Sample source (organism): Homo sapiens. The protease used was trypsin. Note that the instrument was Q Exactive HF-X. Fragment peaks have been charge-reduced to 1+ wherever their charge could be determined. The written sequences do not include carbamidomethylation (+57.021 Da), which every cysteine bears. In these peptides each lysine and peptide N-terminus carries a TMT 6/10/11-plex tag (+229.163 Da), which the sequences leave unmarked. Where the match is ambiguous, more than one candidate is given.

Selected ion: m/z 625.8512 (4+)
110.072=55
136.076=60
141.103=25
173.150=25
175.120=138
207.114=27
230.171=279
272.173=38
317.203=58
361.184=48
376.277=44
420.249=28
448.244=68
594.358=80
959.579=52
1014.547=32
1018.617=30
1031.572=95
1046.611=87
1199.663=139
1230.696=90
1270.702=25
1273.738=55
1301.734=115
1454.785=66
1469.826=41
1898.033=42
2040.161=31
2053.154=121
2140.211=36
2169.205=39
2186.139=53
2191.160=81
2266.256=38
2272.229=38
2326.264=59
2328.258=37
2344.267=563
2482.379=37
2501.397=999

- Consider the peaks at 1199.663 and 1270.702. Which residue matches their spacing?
  Gap 71.039: alanine (A), residue mass 71.037.

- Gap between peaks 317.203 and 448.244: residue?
  The gap is 131.041, which matches methionine (M), residue mass 131.040.

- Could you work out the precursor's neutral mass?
  Multiplying (m/z − 1.00728) by 4 gives a neutral mass of 2499.376 Da.

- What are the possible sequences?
    SMPGKSPSAPAPSKEGER, firm

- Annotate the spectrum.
  - y(1)+, 175.120
- y(3)+, 361.184
- y(7)+, 1031.572
- y(9)+, 1199.663
- y(10)+, 1270.702
- y(12)+, 1454.785
- y(16)+, 2053.154
- b(1)+, 317.203
- b(2)+, 448.244
- b(5)+, 959.579
- b(6)+, 1046.611
- b(8)+, 1230.696
- b(9)+, 1301.734
- b(11)+, 1469.826
- b(15)+, 2140.211
- b(17)+, 2326.264
- y(7)-NH3+, 1014.547
- a(2)+, 420.249
- a(6)+, 1018.617
- a(9)+, 1273.738
- whole tag, 230.171

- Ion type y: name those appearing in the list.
  y1, y3, y7, y9, y10, y12 and y16.

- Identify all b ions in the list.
  b1, b2, b5, b6, b8, b9, b11, b15 and b17.

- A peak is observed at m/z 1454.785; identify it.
  The identity of the m/z 1454.785 peak is y(12)+: the last 12 residues (PSAPAPSKEGER), charge 1+.

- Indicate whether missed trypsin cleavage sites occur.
  The missed-cleavage count is 2, with no cut after K5 and K14.